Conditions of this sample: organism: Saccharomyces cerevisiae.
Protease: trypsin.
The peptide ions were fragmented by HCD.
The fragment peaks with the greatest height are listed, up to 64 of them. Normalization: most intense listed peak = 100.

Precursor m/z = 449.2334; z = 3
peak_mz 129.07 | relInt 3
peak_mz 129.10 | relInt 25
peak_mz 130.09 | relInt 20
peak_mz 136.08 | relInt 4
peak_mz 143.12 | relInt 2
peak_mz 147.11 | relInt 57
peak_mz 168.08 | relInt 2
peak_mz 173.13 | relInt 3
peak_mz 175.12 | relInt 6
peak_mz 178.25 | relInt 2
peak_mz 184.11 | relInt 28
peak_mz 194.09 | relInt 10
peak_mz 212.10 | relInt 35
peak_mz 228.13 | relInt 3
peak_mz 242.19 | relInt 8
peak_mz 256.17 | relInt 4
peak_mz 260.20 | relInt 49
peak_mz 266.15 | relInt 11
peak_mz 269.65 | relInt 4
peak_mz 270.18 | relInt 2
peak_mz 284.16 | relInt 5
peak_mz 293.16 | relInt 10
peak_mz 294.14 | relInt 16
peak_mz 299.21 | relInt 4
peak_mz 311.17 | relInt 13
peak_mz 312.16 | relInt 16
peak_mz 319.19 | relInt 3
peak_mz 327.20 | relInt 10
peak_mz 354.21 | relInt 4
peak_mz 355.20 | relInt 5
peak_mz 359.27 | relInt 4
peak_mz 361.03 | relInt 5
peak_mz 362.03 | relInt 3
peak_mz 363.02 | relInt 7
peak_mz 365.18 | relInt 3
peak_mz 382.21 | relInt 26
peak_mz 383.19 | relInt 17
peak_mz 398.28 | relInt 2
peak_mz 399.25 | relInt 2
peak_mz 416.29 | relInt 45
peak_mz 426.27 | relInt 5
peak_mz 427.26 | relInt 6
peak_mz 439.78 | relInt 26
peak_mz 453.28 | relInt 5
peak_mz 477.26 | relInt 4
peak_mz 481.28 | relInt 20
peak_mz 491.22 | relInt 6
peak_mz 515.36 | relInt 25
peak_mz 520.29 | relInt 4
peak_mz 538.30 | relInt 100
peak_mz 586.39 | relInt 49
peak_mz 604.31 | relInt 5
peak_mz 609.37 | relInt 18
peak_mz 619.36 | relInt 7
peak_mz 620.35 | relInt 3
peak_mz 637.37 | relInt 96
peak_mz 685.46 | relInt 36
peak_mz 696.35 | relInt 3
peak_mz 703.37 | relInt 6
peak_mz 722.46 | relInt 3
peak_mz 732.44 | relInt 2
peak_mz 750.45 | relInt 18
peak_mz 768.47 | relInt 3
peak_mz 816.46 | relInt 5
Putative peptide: AGTYHIVLNSDR
Estimated confidence: probable
Elemental formula: C58H92N18O19; Theoretical neutral mass: 1344.6786 Da; Precursor error: -0.2 ppm; Explained intensity: 10%; Neutral mass: 1344.678 Da; Order taken from the database: A1-G2, T3-Y4, N9-D11
Labelled peaks: 129.07 -> b2 | 136.08 -> immonium Y | 175.12 -> y1 | 212.10 -> b3-18 | 294.14 -> y5-17^2 | 477.26 -> y8^2 | 491.22 -> y4 | 604.31 -> y5 | 703.37 -> y6 | 816.46 -> y7